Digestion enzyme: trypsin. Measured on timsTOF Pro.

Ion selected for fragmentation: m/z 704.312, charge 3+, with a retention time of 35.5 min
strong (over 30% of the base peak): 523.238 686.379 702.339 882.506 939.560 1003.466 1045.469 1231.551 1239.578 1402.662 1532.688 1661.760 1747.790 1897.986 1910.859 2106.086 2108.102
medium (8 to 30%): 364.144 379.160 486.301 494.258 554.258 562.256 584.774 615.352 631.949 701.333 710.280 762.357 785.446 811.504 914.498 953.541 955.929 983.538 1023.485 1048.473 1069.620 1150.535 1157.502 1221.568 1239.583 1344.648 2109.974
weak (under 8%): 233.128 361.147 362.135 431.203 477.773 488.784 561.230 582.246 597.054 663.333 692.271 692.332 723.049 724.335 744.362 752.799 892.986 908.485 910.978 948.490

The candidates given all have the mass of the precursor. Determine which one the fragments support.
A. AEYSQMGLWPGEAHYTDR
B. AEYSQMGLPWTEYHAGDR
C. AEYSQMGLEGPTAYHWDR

Option: A; peptide: AEYSQMGLWPGEAHYTDR.

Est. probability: 0.99
Peak annotations:
m/z 364.144: b3
m/z 379.160: internal-YSQ
m/z 523.238: y9++
m/z 554.258: y4
m/z 561.230: b5-H2O
m/z 692.271: b6-H2O
m/z 692.332: y12-H2O++
m/z 701.333: y12++
m/z 710.280: b6
m/z 762.357: y6
m/z 955.929: y16++
m/z 1045.469: y9
m/z 1048.473: b9-H2O
m/z 1231.551: y10
m/z 1344.648: y11
m/z 1532.688: y13
m/z 1747.790: y15
m/z 1910.859: y16